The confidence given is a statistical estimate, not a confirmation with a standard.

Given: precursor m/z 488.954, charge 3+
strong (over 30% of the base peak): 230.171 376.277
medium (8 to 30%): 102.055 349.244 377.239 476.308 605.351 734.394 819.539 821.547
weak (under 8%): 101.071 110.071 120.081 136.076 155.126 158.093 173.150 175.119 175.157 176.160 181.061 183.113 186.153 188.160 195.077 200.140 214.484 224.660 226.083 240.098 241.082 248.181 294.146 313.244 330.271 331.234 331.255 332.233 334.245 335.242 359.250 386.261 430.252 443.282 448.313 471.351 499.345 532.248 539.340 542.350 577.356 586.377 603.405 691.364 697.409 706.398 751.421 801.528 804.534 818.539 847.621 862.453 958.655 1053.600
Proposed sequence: (+229.16)-FVEEQNLK(+229.16)
Estimated confidence: 0.99
Next best: none close
Modifications: a TMT 6/10/11-plex tag on the N-terminus and a TMT 6/10/11-plex tag on K8
Formula: C61[13C]8H111N13[15N]2O19
Matched intensity: 68%
Cleavages seen: 6 of 7
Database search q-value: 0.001
From protein: 6-phosphofructo-2-kinase/fructose-2,6-bisphosphatase 3 (PFKFB3, Q16875)
Location: 285-292
Observed mass: 1463.840 Da
Stretches of unproven order: N6-L7
Peak annotations: 101.071: imm(Q) | 102.055: imm(E) | 120.081: imm(F) | 230.171: tag ion | 349.244: a1 | 359.250: y1-NH3 | 376.277: y1 | 377.239: b1 | 448.313: a2 | 471.351: y2-H2O | 476.308: b2 | 577.356: a3 | 586.377: y3-NH3 | 603.405: y3 | 605.351: b3 | 706.398: a4 | 734.394: b4 | 862.453: b5

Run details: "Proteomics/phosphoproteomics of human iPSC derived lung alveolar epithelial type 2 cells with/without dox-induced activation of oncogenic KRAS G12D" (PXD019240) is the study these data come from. Origin (species): Homo sapiens. The sample: strain: iPSC line with NKX2-1 GFP and SFTPC tdTomato reporters; material: iPSC-derived alveolar epithelial type 2 cells; genotype: doxycycline-inducible KRAS G12D in AAVS1; extract: whole proteome; tmt mix: doxycycline vs vehicle. Digestion enzyme: trypsin. Run on Q Exactive HF-X. Charge deconvolution was applied to those fragments whose charge was readable.